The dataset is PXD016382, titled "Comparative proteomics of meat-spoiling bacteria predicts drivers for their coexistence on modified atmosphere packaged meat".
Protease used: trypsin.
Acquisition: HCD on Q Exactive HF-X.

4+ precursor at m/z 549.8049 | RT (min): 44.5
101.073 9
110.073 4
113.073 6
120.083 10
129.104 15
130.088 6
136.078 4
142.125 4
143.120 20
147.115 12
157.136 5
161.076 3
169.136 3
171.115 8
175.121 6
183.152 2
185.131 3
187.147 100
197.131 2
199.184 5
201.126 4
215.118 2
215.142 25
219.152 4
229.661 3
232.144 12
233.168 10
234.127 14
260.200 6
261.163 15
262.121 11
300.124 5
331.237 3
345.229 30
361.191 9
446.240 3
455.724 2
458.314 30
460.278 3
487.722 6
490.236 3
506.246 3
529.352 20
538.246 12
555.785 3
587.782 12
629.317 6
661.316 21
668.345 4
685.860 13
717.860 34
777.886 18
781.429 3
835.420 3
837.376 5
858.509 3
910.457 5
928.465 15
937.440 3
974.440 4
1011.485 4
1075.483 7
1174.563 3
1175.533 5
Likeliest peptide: NFVEKPKPEDAPSDLAIIGR
Conf.: very likely, 90%
Competing matches: none
Matched intensity: 28%
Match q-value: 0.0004
Taxon: Carnobacterium maltaromaticum
Observed mass: 2195.190 Da
Order not shown by the fragments: N1-F2, K5-D14
Fragment annotation:
101.073 9 unassigned
110.073 4 unassigned
113.073 6 unassigned
120.083 10 immonium F
129.104 15 unassigned
130.088 6 unassigned
136.078 4 unassigned
142.125 4 unassigned
143.120 20 unassigned
147.115 12 unassigned
157.136 5 unassigned
161.076 3 unassigned
169.136 3 unassigned
171.115 8 unassigned
175.121 6 y1
183.152 2 unassigned
185.131 3 unassigned
187.147 100 unassigned
197.131 2 unassigned
199.184 5 unassigned
201.126 4 unassigned
215.118 2 y2-NH3
215.142 25 unassigned
219.152 4 unassigned
229.661 3 y4 2+
232.144 12 y2
233.168 10 unassigned
234.127 14 a2
260.200 6 unassigned
261.163 15 unassigned
262.121 11 b2
300.124 5 PSD internal
331.237 3 unassigned
345.229 30 y3
361.191 9 b3
446.240 3 unassigned
455.724 2 unassigned
458.314 30 y4
460.278 3 unassigned
487.722 6 unassigned
490.236 3 b4
506.246 3 unassigned
529.352 20 y5
538.246 12 unassigned
555.785 3 unassigned
587.782 12 unassigned
629.317 6 unassigned
661.316 21 unassigned
668.345 4 b12-NH3 2+
685.860 13 unassigned
717.860 34 unassigned
777.886 18 b14 2+
781.429 3 y15-NH3 2+
835.420 3 unassigned
837.376 5 unassigned
858.509 3 unassigned
910.457 5 unassigned
928.465 15 unassigned
937.440 3 unassigned
974.440 4 unassigned
1011.485 4 unassigned
1075.483 7 unassigned
1174.563 3 unassigned
1175.533 5 unassigned
Another precursor seems to contribute: TIIFVTHDM(ox)DEALK (3+, m/z 550.29): 147.115 -> y1 | 215.142 -> b2 | 260.200 -> y2 | 331.237 -> y3 | 837.376 -> y7 | 974.440 -> y8 | 1075.483 -> y9 | 1174.563 -> y10